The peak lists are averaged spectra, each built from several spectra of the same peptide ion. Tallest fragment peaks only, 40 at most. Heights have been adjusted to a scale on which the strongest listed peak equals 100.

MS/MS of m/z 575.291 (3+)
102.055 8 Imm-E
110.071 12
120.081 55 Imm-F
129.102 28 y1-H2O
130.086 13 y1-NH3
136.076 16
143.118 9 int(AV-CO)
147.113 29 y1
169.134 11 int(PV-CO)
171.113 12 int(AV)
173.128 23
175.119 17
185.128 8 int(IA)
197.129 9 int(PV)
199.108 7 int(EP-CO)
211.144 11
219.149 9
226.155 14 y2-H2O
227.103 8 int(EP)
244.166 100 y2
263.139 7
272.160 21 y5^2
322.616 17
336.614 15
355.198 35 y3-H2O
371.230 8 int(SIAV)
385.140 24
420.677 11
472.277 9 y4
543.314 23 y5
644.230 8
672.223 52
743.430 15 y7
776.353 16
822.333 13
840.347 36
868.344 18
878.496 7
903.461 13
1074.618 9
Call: M(ox)EFPEPVISIAVEPK and a sodium ion in place of a proton (+21.982 Da), position not fixed by the fragments - high, 95%

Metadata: Species of origin: Escherichia coli. Fragmentation: HCD.